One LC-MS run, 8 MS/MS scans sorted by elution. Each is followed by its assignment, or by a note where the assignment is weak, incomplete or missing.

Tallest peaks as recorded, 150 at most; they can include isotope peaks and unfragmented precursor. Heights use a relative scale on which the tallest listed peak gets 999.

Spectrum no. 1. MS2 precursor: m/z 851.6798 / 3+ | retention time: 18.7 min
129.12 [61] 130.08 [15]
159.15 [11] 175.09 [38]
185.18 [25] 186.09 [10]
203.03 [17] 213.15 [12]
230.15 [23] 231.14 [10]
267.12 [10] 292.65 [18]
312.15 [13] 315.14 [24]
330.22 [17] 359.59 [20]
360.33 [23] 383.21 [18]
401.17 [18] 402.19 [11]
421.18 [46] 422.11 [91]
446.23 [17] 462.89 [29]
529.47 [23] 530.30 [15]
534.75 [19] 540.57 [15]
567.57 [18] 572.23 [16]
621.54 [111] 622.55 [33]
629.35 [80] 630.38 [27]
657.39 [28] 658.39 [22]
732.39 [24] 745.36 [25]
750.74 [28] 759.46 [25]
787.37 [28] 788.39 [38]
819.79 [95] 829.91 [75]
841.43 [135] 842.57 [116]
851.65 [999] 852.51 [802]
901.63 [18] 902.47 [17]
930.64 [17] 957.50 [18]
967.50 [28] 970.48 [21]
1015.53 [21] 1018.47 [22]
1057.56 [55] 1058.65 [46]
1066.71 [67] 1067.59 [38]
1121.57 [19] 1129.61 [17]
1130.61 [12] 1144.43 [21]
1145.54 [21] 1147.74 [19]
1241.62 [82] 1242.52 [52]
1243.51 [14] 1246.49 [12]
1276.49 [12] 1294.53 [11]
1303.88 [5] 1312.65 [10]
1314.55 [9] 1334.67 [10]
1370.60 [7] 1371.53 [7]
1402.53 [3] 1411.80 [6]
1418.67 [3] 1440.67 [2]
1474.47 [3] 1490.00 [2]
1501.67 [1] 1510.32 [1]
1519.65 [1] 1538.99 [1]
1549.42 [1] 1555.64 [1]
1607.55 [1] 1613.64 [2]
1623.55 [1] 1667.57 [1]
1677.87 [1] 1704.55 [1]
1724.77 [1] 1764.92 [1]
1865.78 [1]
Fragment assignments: y(1) (175.09) | b(2)-NH3 (213.15) | b(2) (230.15) | y(2) (312.15) | y(5)^2 (315.14) | y(7)^2 (421.18) | b(4) (422.11) | y(9)^2 (529.47) | y(4) (572.23) | y(11)^2 (621.54) | y(5) (629.35) | y(5) 13C (630.38) | y(7) (841.43) | b(9) (967.50) | y(8) (970.48) | y(9) (1057.56) | y(9) 13C (1058.65) | y(19)^2 (1066.71) | b(21)^2 (1121.57) | y(10) (1144.43) | y(11) (1241.62) | y(11) 13C (1242.52) | b(12)-H2O (1294.53) | b(12) (1312.65) | y(12) (1370.60) | y(12) 13C (1371.53)
Possible identities:
1) TKGC[Dioxidation]NSDDNLCEPSSEPDGPYHR: 0.85
2) none of these: 0.15
PTMs: dioxidation on C4 | Matched intensity: 26% | Bond coverage: 13 of 22

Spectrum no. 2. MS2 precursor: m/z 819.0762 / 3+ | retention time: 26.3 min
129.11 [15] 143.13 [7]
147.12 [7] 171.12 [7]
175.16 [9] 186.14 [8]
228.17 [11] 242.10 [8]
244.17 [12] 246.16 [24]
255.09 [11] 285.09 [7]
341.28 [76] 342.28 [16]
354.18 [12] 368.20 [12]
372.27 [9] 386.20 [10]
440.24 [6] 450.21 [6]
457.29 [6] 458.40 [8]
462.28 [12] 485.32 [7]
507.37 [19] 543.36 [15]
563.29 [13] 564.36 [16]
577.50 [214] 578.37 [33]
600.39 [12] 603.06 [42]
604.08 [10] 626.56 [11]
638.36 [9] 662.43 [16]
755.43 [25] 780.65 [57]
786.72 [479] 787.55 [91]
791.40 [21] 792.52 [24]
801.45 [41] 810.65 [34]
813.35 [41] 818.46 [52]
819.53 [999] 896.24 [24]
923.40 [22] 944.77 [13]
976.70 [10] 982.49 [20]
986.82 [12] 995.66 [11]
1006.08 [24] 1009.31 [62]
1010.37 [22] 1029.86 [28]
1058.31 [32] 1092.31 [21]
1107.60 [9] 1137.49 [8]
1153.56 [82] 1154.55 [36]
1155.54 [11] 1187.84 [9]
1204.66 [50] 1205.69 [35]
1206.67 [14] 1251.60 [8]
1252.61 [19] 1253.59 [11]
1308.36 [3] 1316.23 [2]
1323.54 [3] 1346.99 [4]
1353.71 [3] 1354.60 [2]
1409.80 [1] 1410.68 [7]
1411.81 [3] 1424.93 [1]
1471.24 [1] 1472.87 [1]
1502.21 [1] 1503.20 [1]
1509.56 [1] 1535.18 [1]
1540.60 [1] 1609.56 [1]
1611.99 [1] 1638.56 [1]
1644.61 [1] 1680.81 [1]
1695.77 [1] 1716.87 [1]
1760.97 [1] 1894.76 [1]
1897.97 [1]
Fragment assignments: y(1)-H2O (129.11) | y(2) (244.17) | y(3) (341.28) | b(4)-H2O (368.20) | b(4) (386.20) | b(9)^2 (507.37) | b(11)-H3PO4^2 (577.50) | y(11)^2 (603.06) | precursor-H3PO4^3 (786.72) | precursor-H2O^3 (813.35) | b(17)-H3PO4^2 (896.24) | y(18)-H3PO4^2 (986.82) | b(19)-H3PO4^2 (1009.31) | b(11)-H3PO4 (1153.56) | b(11)-H3PO4 13C (1154.55) | y(11) (1204.66) | y(11) 13C (1205.69)
Possible identities:
1) AASRDQLRDAS[Phospho]PPPAFKPEPPK: 0.95
PTMs: phosphorylation on S11 | Matched intensity: 38% | Bond coverage: 5 of 21 | Protein match: Tight junction protein 2 (Tjp2, Q9Z0U1)

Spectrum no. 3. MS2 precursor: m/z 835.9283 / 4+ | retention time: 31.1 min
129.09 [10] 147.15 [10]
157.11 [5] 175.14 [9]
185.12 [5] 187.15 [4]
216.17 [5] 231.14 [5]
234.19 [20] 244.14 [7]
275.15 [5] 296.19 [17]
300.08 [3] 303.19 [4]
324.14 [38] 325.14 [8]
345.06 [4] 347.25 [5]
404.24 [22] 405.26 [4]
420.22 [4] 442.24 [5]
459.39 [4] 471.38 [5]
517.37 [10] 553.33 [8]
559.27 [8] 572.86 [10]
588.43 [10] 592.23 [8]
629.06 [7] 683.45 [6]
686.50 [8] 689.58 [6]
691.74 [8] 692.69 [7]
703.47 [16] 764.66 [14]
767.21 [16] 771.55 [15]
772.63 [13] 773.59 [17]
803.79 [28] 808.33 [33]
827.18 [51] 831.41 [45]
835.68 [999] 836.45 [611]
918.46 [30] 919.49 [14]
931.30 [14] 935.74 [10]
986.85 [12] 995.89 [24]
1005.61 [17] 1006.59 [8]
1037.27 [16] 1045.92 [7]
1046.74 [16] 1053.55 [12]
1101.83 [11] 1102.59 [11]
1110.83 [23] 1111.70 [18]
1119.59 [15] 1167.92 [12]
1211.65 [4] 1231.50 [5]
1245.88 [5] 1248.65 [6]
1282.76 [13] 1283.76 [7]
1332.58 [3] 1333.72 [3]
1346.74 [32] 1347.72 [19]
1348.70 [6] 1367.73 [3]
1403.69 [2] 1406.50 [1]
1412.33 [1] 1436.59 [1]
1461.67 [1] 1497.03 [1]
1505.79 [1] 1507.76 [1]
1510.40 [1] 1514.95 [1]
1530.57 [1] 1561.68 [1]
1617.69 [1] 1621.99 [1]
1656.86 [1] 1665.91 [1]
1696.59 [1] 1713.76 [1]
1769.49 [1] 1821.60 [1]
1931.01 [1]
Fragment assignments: y(1)-H2O (129.09) | y(1) (147.15) | y(2)-H2O (216.17) | y(2) (234.19) | y(3) (347.25) | y(4) (404.24) | y(4) 13C (405.26) | b(4) (471.38) | y(5) (517.37) | b(17)^3 (559.27) | y(6) (588.43) | b(18)^3 (592.23) | y(7)-NH3 (686.50) | y(7) (703.47) | y(8) (831.41) | y(9) (918.46) | y(9) 13C (919.49) | b(19)^2 (931.30) | b(20)^2 (995.89) | y(10) (1005.61) | y(10) 13C (1006.59) | b(21)-H2O^2 (1037.27) | b(21)^2 (1045.92) | b(22)-H2O^2 (1101.83) | b(22)^2 (1110.83) | y(11) (1119.59) | b(23)^2 (1167.92) | b(25)-H2O^2 (1245.88) | y(12) (1248.65) | y(13)-NH3 (1332.58) | b(13) (1333.72)
Possible identities:
1) EKGRPGPLGKESPGQVGVSETENSSQDALGLSK with an M+2 precursor: 0.95
PTMs: none | Matched intensity: 15% | Bond coverage: 18 of 32 | Protein match: Liprin-alpha 1 (Ppfia1, B8QI33)

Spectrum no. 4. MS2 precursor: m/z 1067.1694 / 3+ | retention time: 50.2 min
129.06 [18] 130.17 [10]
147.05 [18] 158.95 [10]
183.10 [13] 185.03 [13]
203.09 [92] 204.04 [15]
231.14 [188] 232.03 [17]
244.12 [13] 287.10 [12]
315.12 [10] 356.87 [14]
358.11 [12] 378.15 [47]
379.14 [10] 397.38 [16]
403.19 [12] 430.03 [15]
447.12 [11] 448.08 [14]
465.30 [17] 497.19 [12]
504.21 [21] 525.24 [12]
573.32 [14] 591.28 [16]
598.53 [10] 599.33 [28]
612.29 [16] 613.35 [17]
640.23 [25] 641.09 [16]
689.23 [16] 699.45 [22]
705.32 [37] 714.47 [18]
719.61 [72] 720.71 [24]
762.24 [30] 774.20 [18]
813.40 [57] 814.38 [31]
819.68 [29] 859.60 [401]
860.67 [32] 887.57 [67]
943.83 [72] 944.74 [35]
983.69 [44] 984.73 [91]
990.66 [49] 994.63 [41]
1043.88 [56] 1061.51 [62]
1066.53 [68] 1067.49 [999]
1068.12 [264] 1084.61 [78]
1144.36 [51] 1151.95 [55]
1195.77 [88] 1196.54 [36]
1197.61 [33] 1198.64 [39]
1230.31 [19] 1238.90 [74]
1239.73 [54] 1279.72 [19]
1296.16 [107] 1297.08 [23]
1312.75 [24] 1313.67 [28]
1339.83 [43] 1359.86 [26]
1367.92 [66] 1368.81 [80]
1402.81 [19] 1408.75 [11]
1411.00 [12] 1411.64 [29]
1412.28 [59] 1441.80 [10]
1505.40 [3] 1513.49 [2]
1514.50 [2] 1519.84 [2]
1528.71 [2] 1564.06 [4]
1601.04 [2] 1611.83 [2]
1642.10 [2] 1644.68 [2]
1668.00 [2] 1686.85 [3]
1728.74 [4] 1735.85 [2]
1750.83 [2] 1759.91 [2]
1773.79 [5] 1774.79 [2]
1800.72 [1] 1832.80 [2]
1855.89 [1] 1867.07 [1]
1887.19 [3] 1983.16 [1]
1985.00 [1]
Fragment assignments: y(1) (147.05) | a(2) (203.09) | b(2) (231.14) | b(3) (378.15) | b(3) 13C (379.14) | b(4) (465.30) | b(5)-H2O (504.21) | y(4) (525.24) | b(6)-H2O (591.28) | y(11)^2 (599.33) | y(5) (612.29) | y(6) (699.45) | b(7)-H2O (705.32) | y(7) (813.40) | y(7) 13C (814.38) | y(17)^2 (887.57) | y(18)^2 (943.83) | y(9) (983.69) | y(19)-H2O^2 or y(29)-H2O^3 (984.73) | y(29)^3 (990.66) | y(20)^2 (1043.88) | precursor-H2O^3 (1061.51) | y(10) (1084.61) | b(23)^2 (1144.36) | y(22)^2 (1151.95) | y(23)^2 (1195.77) | y(24)-H2O^2 (1230.31) | y(24)^2 (1238.90) | y(25)^2 (1296.16) | y(12) (1312.75) | b(13) (1313.67) | y(26)^2 (1339.83) | y(27)^2 (1367.92) | y(28)-H2O^2 (1402.81) | b(14)-H2O (1408.75) | y(28)^2 (1411.64) | y(13) (1441.80) | y(16) (1686.85) | y(17) (1773.79) | y(17) 13C (1774.79)
Possible identities:
1) TEFSGSNSSSETVLSSSAQ[Deamidated]DITAVNSSSYKK: 0.85
2) none of these: 0.15
PTMs: deamidation on Q19 | Matched intensity: 39% | Bond coverage: 23 of 30 | Protein match: Nuclear pore complex protein Nup153 (Nup153, E9Q3G8)

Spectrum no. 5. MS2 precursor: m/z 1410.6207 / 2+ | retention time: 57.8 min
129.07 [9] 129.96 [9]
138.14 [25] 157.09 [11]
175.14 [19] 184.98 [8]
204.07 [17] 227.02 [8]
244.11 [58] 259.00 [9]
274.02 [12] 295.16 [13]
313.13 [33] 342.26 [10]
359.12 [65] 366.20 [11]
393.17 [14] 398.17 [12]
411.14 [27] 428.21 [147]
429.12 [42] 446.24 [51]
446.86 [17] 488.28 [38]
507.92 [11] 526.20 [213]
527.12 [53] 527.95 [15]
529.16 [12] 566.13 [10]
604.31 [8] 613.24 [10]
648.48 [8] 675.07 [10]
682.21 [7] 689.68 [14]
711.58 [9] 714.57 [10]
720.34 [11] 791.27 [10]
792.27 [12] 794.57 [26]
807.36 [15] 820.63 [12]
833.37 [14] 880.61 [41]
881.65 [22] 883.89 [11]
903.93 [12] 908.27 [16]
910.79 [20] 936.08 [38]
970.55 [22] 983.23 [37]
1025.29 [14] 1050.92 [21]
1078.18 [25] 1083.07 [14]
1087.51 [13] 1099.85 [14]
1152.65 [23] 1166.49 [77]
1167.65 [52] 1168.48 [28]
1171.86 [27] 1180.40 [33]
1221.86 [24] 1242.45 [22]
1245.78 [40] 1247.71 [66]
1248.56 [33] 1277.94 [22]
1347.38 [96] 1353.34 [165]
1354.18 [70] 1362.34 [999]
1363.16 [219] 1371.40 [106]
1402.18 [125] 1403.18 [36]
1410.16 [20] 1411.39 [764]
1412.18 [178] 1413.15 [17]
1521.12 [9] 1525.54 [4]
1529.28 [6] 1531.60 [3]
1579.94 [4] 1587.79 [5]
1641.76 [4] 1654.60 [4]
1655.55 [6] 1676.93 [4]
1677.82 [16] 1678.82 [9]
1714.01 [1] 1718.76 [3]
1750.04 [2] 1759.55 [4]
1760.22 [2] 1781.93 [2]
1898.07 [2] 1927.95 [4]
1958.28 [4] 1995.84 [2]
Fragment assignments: y(2)-H2O (244.11) | b(3)-H3PO4 (313.13) | y(3) (359.12) | b(3) (411.14) | b(4)-H3PO4 (428.21) | b(4)-H3PO4 13C (429.12) | y(4) (488.28) | b(4) (526.20) | b(4) 13C (527.12) | y(10) (1166.49) | y(10) 13C (1167.65)
Possible identities:
1) RS[Phospho]SDPALTGLSTSVSDNNFSSEEPSR: 0.60
2) RSS[Phospho]DPALTGLSTSVSDNNFSSEEPSR: 0.40
Protein match: Partitioning defective 3 homolog (Pard3, Q99NH2)

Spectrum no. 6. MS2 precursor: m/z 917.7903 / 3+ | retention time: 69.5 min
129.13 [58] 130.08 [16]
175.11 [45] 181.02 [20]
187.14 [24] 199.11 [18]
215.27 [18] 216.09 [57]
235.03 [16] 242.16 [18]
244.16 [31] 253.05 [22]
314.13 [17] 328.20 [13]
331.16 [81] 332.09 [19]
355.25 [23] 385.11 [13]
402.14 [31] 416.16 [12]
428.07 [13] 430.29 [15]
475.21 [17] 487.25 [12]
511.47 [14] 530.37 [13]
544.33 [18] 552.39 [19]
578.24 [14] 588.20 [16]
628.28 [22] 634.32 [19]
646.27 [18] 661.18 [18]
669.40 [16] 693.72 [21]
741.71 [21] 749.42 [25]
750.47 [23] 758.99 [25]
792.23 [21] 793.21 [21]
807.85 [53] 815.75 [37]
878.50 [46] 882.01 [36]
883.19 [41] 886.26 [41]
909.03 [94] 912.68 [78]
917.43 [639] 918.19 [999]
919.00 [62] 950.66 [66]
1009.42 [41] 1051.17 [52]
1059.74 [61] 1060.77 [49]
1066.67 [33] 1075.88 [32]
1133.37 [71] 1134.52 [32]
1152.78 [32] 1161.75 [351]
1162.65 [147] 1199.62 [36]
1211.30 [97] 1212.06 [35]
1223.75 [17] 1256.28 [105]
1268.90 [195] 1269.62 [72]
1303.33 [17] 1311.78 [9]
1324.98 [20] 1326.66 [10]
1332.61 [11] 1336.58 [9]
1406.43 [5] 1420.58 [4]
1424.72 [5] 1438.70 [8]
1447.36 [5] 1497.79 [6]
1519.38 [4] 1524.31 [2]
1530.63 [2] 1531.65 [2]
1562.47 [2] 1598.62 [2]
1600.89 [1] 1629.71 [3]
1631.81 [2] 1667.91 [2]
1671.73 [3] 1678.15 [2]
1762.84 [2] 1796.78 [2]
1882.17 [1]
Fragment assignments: y(1) (175.11) | b(2)-NH3 (199.11) | b(2) (216.09) | b(5)^2 (244.16) | b(3)-NH3 (314.13) | b(3) (331.16) | y(3) (416.16) | b(4) (430.29) | b(5) (487.25) | y(4) (544.33) | b(6) (634.32) | y(13)^2 (793.21) | y(20)^3 (807.85) | y(15)^2 (886.26) | y(16)^2 (950.66) | y(17)^2 (1059.74) | y(18)^2 (1133.37) | y(19)-H2O^2 (1152.78) | y(19)^2 (1161.75) | y(20)^2 (1211.30) | y(21)^2 (1268.90) | y(22)^2 (1332.61)
Possible identities:
1) SQDVGFW[Dioxidation]EGEVVRELSVEEQIKR: 0.90
PTMs: dioxidation on W7 | Matched intensity: 28% | Bond coverage: 12 of 22 | Protein match: LIM domain and actin-binding protein 1 (Lima1, Q9ERG0)

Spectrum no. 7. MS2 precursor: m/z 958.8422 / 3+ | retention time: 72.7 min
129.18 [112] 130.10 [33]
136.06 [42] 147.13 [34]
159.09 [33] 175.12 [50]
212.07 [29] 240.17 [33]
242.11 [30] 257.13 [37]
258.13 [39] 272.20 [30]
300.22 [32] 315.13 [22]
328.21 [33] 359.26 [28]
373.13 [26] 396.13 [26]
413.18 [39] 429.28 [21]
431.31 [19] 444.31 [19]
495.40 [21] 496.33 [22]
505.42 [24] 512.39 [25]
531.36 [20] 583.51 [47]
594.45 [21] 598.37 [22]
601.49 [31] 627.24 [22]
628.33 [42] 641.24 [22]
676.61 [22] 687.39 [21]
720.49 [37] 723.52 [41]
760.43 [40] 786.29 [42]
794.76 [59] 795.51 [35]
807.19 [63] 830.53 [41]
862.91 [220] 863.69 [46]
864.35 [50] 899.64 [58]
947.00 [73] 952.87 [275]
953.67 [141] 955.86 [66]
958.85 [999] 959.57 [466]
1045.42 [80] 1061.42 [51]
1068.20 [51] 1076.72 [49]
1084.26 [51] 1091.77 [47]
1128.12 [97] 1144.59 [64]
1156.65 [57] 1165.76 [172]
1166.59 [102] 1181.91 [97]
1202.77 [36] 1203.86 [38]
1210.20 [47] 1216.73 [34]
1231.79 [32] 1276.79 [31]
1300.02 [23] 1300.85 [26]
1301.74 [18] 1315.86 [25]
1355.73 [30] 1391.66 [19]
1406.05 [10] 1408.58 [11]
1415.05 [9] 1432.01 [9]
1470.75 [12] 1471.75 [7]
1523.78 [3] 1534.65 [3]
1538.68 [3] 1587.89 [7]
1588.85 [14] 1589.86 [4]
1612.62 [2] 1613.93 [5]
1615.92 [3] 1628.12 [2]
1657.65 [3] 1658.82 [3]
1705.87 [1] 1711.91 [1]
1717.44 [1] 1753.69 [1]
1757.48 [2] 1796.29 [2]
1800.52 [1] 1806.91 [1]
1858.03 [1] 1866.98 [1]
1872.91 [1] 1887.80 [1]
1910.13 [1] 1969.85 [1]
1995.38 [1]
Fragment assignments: no assignments
Possible identities: no confident match

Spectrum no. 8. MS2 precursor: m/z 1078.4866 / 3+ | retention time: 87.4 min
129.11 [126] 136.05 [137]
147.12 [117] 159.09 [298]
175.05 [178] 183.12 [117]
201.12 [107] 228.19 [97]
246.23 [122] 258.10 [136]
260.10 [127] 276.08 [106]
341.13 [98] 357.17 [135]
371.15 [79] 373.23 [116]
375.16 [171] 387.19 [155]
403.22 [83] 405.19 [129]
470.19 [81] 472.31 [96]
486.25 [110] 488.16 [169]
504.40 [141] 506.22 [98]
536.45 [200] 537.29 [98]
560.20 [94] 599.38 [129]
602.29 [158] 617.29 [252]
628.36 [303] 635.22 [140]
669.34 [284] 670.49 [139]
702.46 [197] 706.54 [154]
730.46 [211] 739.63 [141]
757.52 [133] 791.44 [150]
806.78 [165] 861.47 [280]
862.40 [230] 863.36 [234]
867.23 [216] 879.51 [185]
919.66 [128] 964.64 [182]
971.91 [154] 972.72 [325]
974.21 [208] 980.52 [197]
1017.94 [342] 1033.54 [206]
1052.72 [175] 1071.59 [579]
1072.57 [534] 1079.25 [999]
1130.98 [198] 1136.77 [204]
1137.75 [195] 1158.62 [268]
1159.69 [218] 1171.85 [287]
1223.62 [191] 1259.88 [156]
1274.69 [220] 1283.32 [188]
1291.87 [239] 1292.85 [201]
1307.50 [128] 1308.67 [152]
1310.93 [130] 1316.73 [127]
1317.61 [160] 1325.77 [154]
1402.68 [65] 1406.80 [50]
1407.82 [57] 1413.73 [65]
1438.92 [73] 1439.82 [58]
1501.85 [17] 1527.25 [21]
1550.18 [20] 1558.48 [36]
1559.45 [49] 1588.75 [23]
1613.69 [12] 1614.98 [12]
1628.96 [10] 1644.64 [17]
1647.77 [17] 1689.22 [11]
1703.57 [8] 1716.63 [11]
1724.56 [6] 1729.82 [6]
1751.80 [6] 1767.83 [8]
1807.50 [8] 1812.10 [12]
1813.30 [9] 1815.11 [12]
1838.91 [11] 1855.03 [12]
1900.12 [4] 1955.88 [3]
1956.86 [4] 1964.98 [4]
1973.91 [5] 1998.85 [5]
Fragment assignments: y(1)-H2O (129.11) | y(1) (147.12) | immonium W (159.09) | b(2)-H2O (201.12) | y(2)-H2O (228.19) | y(2) (246.23) | y(3)-H2O (357.17) | y(3) (375.16) | b(3)-H2O (387.19) | b(3) (405.19) | b(4)-H2O (488.16) | b(4) (506.22) | y(9)^2 (536.45) | y(5) (602.29) | b(5)-H2O (617.29) | b(5) (635.22) | y(6) (730.46) | y(7) (861.47) | y(9) (1071.59) | y(10) (1158.62) | y(10) 13C (1159.69) | y(12) (1316.73) | y(13)-NH3 (1413.73) | y(14) (1501.85) | y(15) (1588.75) | b(14) (1644.64)
Possible identities:
1) MSWTEPSNSSFQDM[Oxidation]SANGTSPIMQNLEVK with an M+1 precursor: 0.90
PTMs: oxidation on M14 | Matched intensity: 27% | Bond coverage: 14 of 28 | Protein match: Rho GTPase-activating protein 11A (Arhgap11a, Q80Y19)

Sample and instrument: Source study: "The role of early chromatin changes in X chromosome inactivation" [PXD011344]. The sample was obtained from Mus musculus. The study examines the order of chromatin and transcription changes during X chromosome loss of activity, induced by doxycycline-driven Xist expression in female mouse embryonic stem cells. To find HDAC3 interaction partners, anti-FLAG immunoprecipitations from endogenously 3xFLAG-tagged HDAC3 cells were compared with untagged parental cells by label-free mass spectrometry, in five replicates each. Conditions of this sample: strain: TX1072 female embryonic stem cell line or derived clone; material: embryonic stem cell nuclear extract; extract: anti-FLAG immunoprecipitation, on-bead digest. The peptides result from digestion with trypsin. Which instrument and fragmentation? Orbitrap Fusion and HCD. MS2 resolution: low (0.5 m/z tolerance).